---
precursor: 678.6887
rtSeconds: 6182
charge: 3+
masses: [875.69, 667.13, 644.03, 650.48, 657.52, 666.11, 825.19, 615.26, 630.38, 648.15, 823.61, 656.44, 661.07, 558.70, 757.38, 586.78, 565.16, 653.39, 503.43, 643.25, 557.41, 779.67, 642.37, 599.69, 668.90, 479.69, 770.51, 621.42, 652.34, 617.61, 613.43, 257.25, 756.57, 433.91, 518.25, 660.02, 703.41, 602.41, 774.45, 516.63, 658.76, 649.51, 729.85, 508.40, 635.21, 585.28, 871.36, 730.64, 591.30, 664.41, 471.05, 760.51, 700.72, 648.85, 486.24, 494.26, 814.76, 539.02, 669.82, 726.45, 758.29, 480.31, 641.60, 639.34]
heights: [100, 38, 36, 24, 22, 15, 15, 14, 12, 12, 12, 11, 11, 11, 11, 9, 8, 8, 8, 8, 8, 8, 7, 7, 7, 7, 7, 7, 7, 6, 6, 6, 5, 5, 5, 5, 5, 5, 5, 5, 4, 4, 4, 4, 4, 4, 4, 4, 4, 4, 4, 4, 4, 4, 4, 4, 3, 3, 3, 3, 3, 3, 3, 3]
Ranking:
1. [+57.0215]-NLTEEMAGLDETIAKLTK [40%]
Observed mass: 2033.044 Da
Marked peaks: y12 2+ at 630.38; b5 at 644.03; y6-NH3 at 656.44; b6-H2O or y7-NH3 at 757.38; y7 at 774.45; y15 2+ at 825.19; y16 2+ at 875.69

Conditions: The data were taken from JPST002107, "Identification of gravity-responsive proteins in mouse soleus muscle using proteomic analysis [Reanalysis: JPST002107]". The origin of the sample is Mus musculus. Proteins were cut into peptides with trypsin. Spectra from LTQ Orbitrap Elite, fragmentation method CID. Fragments were measured at unit resolution, so match them within 0.5 m/z.